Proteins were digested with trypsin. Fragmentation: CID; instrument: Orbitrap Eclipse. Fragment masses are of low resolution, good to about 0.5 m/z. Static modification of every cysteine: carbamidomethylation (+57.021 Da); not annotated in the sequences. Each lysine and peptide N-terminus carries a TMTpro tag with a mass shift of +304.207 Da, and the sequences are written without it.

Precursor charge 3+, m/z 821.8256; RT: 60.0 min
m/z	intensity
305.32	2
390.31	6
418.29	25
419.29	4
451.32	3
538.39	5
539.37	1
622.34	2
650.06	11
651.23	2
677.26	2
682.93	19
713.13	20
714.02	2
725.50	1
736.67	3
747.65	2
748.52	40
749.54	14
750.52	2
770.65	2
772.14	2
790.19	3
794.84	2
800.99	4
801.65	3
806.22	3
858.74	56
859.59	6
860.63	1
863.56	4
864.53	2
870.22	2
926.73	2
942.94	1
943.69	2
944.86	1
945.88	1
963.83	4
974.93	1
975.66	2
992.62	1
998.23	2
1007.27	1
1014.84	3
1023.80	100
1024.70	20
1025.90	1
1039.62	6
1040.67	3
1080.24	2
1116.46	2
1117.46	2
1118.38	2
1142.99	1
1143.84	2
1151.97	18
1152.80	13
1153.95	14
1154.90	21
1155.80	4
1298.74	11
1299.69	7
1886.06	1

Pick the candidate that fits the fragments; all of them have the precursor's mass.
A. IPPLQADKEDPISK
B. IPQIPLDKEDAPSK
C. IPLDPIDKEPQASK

A - IPPLQADKEDPISK. Matched ions (b and y): 21 for A, 9 for B and 11 for C.

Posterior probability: 99%
What each peak is:
y1	451.32
y2	538.39
y4	748.52
y5	863.56
y6	992.62
y7 2+	713.13
y9 2+	806.22
y13 2+	1023.80
y13 3+	682.93
b1	418.29
b4	725.50
b7	1039.62
b8 2+	736.67
b9 2+	800.99
b10 2+	858.74
b12 2+	963.83
y13-H2O 2+	1014.84
a1	390.31
b1 isotope	419.29
y2 isotope	539.37
y4 isotope	749.54
y5 isotope	864.53
b7 isotope	1040.67